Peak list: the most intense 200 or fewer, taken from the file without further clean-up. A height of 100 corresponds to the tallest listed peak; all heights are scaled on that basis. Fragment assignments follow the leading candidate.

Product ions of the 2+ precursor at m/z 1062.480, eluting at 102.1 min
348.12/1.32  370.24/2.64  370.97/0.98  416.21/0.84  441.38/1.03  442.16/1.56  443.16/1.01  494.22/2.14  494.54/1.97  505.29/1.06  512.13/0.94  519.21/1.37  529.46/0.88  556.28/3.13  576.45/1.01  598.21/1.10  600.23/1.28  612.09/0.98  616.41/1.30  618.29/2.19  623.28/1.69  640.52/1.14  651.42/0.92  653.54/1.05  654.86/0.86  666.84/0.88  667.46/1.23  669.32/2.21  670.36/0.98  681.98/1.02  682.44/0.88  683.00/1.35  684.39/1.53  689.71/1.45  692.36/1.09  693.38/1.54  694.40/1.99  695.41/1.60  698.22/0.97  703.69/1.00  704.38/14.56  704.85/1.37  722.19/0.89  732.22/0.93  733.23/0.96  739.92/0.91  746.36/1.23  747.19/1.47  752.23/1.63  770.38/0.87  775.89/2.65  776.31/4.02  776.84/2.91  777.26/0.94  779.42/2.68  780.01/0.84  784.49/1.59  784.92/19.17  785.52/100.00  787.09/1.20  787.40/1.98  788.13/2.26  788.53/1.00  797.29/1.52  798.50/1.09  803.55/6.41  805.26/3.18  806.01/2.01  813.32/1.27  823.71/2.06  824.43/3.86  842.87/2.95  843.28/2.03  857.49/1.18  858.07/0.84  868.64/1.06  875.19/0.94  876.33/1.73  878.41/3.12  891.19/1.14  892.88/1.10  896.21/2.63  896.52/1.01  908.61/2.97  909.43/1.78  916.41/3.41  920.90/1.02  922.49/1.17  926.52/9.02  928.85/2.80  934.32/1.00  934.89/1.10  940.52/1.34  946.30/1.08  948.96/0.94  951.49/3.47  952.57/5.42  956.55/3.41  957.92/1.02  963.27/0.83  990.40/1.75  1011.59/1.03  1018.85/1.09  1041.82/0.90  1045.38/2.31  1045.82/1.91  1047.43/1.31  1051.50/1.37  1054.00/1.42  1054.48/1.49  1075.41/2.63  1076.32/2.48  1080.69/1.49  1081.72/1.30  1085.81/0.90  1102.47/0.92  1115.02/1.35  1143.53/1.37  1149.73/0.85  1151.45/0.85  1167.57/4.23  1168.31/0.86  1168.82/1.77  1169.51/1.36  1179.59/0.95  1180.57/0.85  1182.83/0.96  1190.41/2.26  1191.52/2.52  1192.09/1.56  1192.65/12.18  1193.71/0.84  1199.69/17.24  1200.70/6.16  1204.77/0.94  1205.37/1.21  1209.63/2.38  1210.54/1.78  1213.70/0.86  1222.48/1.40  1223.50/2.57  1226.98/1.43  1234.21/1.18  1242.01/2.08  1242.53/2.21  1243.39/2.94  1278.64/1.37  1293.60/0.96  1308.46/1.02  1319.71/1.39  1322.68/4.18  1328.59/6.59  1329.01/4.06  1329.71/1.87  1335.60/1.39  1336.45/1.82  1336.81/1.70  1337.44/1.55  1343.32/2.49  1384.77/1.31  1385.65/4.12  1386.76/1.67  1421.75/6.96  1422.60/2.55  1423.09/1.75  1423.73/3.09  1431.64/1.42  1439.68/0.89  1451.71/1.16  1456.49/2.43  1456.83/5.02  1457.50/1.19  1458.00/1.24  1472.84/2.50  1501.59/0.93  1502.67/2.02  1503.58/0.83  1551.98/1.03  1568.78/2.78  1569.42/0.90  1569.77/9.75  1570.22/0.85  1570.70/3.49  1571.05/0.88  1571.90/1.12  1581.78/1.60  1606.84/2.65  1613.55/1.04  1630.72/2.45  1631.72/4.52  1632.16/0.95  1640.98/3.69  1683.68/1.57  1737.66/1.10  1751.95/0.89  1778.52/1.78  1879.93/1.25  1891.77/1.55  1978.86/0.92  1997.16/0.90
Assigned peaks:
y4+ 494.22
y8+ 951.49
y10+ +SE 1167.57
y14+ 1568.78
y14++ 784.92
b3+ +C[Pyro-carbamidomethyl]LL 370.24
b5+ +AD 556.28
b15+ 1630.72
y7-H2O+ 805.26
b8-H2O+ 779.42
Candidate peptides:
#1 C[Pyro-carbamidomethyl]LLADPSGC[Carbamidomethyl]SEKEAEFLSK (prob. 40%)
#2 something else (prob. 60%)
Precursor neutral mass: 2122.945 Da

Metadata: The sample is from Prymnesium parvum. Conditions of this sample: strain: 12B1; material: lyophilized cell pellet; extract: tryptic peptides (urea/SDS lysate). Enzymatic digestion was performed using trypsin. Instrument and fragmentation method: Orbitrap Fusion, CID. MS2 resolution: low (0.5 m/z tolerance).